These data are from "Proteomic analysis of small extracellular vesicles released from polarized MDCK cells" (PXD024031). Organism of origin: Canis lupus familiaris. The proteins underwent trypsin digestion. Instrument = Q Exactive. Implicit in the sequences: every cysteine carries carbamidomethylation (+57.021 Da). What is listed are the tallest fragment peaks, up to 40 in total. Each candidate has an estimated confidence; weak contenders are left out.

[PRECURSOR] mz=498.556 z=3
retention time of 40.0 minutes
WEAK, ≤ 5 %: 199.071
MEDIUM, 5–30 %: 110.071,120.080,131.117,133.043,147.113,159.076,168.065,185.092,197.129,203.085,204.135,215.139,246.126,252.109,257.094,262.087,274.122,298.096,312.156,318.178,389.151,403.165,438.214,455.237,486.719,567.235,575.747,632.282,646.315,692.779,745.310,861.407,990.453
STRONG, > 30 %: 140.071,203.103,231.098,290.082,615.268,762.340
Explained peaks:
147.113 → y1+
204.135 → y2+
318.178 → y3+
455.237 → y4+
615.268 → y5+
762.340 → y6+
861.407 → y7+
990.453 → y8+
575.747 → y9++
632.282 → y10++
231.098 → b2+
438.214 → y4-NH3+
745.310 → y6-NH3+
486.719 → y8-H2O++
567.235 → y9-NH3++
203.103 → a2+
246.126 → LC-CO internal
252.109 → HN internal
262.087 → CE-CO internal
274.122 → LC internal
290.082 → CE internal
298.096 → CH internal
389.151 → CEV internal
403.165 → ELC internal
110.071 → immonium H
120.080 → immonium F
133.043 → immonium C(cam)
Leading candidate: TELCEVFCHNGK, probability 99%
PTMs: only the fixed ones; Theoretical neutral mass: 1492.6439 Da; Intensity explained: 77%; Bond coverage: 10 of 11; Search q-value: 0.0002; Source protein: Glutathione hydrolase (GGT1, A0A8P0P4U8); Location: 324-335